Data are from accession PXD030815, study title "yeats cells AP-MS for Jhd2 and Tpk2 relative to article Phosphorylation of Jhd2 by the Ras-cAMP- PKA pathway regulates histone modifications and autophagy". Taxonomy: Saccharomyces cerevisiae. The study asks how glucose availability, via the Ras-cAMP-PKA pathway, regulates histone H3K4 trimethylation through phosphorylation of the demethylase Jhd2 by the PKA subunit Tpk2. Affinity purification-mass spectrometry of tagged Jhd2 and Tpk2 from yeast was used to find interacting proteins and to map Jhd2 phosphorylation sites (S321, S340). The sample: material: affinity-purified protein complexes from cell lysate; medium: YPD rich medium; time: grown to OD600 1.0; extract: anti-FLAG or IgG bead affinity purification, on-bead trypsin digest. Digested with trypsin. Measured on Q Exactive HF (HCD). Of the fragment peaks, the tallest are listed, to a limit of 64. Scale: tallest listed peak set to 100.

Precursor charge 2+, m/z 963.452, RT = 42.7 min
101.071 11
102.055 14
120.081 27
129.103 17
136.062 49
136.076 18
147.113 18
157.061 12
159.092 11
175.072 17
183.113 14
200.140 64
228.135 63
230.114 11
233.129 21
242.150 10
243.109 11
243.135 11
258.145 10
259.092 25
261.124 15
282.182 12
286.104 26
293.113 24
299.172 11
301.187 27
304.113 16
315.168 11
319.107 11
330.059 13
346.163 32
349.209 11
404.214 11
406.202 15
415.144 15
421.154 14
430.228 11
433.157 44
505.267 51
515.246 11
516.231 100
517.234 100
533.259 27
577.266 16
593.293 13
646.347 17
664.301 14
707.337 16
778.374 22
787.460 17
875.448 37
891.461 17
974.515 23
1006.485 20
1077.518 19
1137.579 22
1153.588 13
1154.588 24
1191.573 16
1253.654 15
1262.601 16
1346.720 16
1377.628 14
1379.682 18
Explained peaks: 102.055 = immonium E | 120.081 = immonium F | 129.103 = y1-H2O | 136.076 = immonium Y | 147.113 = y1 | 200.140 = a2 | 228.135 = b2 | 299.172 = int(LAN) | 301.187 = y3 | 315.168 = b3 | 430.228 = y4 | 593.293 = y5 | 664.301 = b6 | 707.337 = y6 | 778.374 = y7 | 891.461 = y8 | 1006.485 = y9 | 1077.518 = y10 | 1191.573 = y11 | 1262.601 = y12 | 1377.628 = y13
Peptide: NLSSFDANADLANYEGPK, probability 99%
Modifications: none; Formula: C83H124N22O31; Calculated monoisotopic mass: 1924.8803 Da; Share of listed intensity explained: 32%; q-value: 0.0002; Protein: Serine/threonine-protein phosphatase T (PPT1, P53043); Residues: 152-169; Protein's organism: Saccharomyces cerevisiae; Cleavage: one end was not made by the enzyme; Order not shown by the fragments: N1-L2, S4-F5, G16-P17